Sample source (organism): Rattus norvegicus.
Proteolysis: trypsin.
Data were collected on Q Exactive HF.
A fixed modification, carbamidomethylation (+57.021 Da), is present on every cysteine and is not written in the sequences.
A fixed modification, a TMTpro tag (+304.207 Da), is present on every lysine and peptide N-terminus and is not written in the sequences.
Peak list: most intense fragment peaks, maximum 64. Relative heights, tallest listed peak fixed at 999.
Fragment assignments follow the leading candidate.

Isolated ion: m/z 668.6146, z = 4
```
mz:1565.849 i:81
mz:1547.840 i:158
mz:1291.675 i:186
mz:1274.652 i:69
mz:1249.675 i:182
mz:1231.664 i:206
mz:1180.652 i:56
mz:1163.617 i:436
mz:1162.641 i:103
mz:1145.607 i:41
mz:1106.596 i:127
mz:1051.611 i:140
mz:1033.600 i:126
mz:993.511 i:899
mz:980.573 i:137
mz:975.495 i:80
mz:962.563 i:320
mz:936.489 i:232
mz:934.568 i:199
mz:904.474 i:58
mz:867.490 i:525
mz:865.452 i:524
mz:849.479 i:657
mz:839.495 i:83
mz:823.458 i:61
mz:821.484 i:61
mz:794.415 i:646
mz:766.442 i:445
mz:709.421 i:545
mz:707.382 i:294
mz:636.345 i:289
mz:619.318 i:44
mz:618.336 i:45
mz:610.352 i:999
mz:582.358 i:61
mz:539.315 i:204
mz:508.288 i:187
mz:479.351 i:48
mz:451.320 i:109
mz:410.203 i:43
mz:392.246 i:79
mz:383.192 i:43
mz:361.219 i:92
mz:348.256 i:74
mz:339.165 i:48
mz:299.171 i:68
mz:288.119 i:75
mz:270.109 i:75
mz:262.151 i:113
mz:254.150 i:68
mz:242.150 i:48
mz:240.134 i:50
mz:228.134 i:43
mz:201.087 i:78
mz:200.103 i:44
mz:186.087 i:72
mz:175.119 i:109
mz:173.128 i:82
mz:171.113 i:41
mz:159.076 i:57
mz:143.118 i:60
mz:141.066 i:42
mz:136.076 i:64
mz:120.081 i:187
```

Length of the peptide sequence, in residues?
24 amino acid residues.

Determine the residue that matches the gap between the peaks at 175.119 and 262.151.
Between the peaks lies a gap of 87.032, matching serine (S), for which the residue mass is 87.032.

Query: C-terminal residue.
The residue is arginine (R).

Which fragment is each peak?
{"175.119": "y1 +R", "262.151": "y2 +S", "361.219": "y3 +V", "508.288": "y4 +F", "636.345": "y5 +Q", "707.382": "y6 +A", "794.415": "y7 +S", "865.452": "y8 +A", "936.489": "y9 +A", "993.511": "y10 +G", "1106.596": "y11 +L", "1163.617": "y12 +G", "1291.675": "y13 +Q", "392.246": "b1 +S", "539.315": "b2 +F", "610.352": "b3 +A", "709.421": "b4 +V", "766.442": "b5 +G", "867.490": "b6 +T", "980.573": "b7 +L", "1051.611": "b8 +A", "1180.652": "b9 +E", "1565.849": "b13", "618.336": "y5-H2O", "619.318": "y5-NH3", "975.495": "y10-H2O", "1145.607": "y12-H2O", "1274.652": "y13-NH3", "849.479": "b6-H2O", "962.563": "b7-H2O", "1033.600": "b8-H2O", "1162.641": "b9-H2O", "1249.675": "b10-H2O", "1547.840": "b13-H2O", "582.358": "a3", "839.495": "a6", "141.066": "int. GT-H2O", "143.118": "int. AV-CO", "159.076": "int. GT", "171.113": "int. AV", "186.087": "int. QG", "200.103": "int. AQ", "201.087": "int. AE", "228.134": "int. AVG", "242.150": "int. IQ", "270.109": "int. AES-H2O", "288.119": "int. AES", "299.171": "int. IQG", "120.081": "imm. F"}

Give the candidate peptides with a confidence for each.
SFAVGTLAESIQGLGAASAQFVSR (prob. 99%)

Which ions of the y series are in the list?
y1, y2, y3, y4, y5, y6, y7, y8, y9, y10, y11, y12 and y13.

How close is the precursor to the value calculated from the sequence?
With a calculated m/z of 668.6148, the error comes to -0.3 ppm.